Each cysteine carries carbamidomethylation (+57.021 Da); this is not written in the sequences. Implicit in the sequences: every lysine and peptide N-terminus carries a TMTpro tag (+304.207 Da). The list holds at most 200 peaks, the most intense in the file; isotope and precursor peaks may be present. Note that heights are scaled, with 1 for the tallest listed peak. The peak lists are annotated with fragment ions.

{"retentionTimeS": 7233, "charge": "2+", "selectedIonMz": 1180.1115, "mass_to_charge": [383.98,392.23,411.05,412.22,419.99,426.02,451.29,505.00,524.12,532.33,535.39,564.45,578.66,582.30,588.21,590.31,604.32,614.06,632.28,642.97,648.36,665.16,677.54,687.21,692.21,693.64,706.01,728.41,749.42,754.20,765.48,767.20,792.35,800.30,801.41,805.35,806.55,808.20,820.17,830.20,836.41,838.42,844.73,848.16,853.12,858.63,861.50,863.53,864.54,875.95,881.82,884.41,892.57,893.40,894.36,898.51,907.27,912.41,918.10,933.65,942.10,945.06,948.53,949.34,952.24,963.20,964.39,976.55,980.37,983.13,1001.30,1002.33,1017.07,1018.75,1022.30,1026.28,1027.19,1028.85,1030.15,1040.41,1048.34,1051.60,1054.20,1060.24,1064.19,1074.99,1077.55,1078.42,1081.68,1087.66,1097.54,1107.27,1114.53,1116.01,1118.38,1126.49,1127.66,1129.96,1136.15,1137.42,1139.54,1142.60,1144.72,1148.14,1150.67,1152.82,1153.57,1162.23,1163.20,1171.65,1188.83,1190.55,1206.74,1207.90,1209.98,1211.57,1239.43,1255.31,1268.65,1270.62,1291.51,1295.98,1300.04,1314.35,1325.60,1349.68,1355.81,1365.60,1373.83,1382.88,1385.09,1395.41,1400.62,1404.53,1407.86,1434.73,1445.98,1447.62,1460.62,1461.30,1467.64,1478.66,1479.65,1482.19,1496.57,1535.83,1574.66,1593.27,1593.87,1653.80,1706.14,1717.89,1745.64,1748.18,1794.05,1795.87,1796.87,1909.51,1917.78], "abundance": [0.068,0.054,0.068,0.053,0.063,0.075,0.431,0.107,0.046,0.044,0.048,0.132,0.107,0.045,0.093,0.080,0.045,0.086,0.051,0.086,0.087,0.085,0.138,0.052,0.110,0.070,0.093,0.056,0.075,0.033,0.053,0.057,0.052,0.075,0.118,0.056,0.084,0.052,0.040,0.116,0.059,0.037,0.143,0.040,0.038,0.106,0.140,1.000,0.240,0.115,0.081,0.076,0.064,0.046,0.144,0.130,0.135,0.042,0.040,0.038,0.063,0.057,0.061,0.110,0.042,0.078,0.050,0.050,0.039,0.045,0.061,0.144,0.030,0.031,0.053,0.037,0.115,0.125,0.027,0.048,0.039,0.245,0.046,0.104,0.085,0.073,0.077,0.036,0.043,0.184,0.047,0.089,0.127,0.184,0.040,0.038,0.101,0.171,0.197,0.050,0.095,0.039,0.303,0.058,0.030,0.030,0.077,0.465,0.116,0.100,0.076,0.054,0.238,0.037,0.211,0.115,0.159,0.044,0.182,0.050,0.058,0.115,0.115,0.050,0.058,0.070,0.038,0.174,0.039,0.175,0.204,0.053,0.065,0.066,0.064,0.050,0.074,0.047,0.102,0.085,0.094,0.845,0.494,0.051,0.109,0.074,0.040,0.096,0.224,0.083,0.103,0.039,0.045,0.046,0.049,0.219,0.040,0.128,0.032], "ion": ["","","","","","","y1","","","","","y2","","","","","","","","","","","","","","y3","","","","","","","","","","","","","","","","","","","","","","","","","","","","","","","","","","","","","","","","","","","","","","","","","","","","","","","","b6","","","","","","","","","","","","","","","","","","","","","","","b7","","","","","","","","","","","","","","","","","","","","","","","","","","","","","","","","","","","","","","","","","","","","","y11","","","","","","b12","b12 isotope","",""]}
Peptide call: CLQEESVVQCEELK [90%]
Modified residues: only the fixed ones; Elemental formula: C87[13C]14H169N21[15N]4O34S2; Calculated monoisotopic mass: 2358.2056 Da; Mass error: +1.2 ppm; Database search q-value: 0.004; Observed mass: 2358.208 Da; Order not shown by the fragments: C1-Q3, E4-S6, V8-E11

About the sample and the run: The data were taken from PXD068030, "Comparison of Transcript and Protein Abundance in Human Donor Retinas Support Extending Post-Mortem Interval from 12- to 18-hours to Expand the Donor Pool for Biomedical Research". The sample under study is from Homo sapiens. Recorded for this sample: material: retina (macular punch inferior to fovea); mixed in multiplex: post-mortem interval 12 h and 18 h, 7 donors; fraction: high pH fraction 28% acetonitrile. Peptides were produced with trypsin as the protease. Peptides were fragmented with CID and the spectra were recorded on Orbitrap Eclipse. Fragments were measured at unit resolution, so match them within 0.5 m/z.